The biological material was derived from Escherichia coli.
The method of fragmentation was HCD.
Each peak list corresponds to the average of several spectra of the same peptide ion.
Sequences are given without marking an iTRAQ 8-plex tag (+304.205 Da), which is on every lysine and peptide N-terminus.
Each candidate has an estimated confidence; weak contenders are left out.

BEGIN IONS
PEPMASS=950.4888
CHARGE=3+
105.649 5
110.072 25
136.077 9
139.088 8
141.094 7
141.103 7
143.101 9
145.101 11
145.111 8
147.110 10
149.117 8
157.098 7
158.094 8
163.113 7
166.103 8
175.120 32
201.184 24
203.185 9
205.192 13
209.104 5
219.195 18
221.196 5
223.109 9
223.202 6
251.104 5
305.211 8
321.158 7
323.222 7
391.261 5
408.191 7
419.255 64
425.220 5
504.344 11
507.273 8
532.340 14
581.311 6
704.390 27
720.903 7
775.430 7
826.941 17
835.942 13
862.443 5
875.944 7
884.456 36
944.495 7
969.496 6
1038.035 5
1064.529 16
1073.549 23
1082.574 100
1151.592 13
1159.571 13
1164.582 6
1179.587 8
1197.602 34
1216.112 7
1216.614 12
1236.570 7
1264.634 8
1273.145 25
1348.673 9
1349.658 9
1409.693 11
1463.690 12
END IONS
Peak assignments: 1082.574 -> y_10, 419.255 -> b_1, 884.456 -> b_14++, 1197.602 -> y_11, 175.120 -> y_1, 704.390 -> b_4, 110.072 -> immonium H, 1073.549 -> y_20++, 826.941 -> b_13++, 532.340 -> b_2, 1159.571 -> y_22++, 1216.614 -> y_23++ 13C, 1409.693 -> y_13, 504.344 -> a_2, 136.077 -> immonium Y, 223.109 -> int(SY-CO), 305.211 -> cleaved tag, 507.273 -> b_7++, 1179.587 -> y_11-H2O, 158.094 -> y_1-NH3, 321.158 -> y_2-NH3, 775.430 -> b_5, 944.495 -> precursor-H2O+++, 875.944 -> b_14-NH3++, 1216.112 -> y_23++, 408.191 -> y_3-NH3, 157.098 -> int(GV), 720.903 -> b_11++, 581.311 -> y_5, 969.496 -> y_18++, 425.220 -> y_3, 251.104 -> int(SY), 209.104 -> int(AH), 391.261 -> a_1, 1038.035 -> y_19++
Peptide matches:
- NIGDAHTIGTRPDN(deam)GMLSLGVSYR	confident
Intensity explained: 66%; Bonds covered: 12 of 23